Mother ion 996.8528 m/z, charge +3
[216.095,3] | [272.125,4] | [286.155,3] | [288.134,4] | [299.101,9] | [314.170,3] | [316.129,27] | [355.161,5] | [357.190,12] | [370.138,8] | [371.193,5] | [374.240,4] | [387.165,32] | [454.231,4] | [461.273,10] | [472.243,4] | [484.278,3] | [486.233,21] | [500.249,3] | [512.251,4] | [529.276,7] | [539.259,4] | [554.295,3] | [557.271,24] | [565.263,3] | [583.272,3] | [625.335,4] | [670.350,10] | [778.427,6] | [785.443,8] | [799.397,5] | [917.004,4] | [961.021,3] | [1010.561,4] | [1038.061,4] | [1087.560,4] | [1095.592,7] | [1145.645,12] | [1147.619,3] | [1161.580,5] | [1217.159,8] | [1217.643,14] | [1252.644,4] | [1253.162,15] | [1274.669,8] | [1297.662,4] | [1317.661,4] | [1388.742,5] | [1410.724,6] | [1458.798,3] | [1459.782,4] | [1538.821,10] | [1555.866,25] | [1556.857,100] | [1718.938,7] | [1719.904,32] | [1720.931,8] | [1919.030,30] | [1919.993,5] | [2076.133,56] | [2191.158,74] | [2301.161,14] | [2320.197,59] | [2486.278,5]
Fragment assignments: {"y3+ +NIK": 374.24, "y4+ +S": 461.27, "y7+ +PQV": 785.44, "y10+ +GRF": 1145.65, "y11+ +E": 1274.67, "y13+ +AL": 1458.80, "y14+ +P": 1555.87, "y14++": 778.43, "y15+ +Y": 1718.94, "y17+ +SL": 1919.03, "y19++ +GV": 1038.06, "y20++ +N(+0.98)": 1095.59, "b3+ +AVW": 357.19, "b4+ +E": 486.23, "b5+ +A": 557.27, "b6+ +L": 670.35, "b7+ +E": 799.40, "b21+": 2301.16, "y14-NH3+": 1538.82, "y23-NH3+": 2486.28, "b5-H2O+": 539.26, "b12-H2O+": 1252.64, "a5+": 529.28, "internal N(+0.98)GV": 272.13, "internal EAL": 314.17, "internal ALEG": 371.19, "internal WEA": 387.17, "internal WEAL": 500.25}
Assignment: AVWEALEN(+0.98)GVSLYPALEGRFPQVSNIK
Est. probability: 0.90
Modified residues: deamidation on N8
Calculated mass: 2987.5393 Da
Mass error: -0.9 ppm
Cleavages seen: 16 of 26
From protein: 5'-nucleotidase (SMACR_07294, A0A8S8ZNS7)
Protein's organism: Sordaria macrospora
Precursor neutral mass: 2987.537 Da
Order taken from the database: A1-W3, G9-V10, S11-L12, A15-L16, G18-F20, Q22-V23, N25-K27

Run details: Sample source (organism): Sordaria macrospora. Recorded for this sample: strain: R19027 (wild type); genotype: wild type; genome: PRJNA391581; material: mycelium; time: 7 days; medium: BMM liquid medium; method: trypsin digestion, pH 8. Protease: trypsin.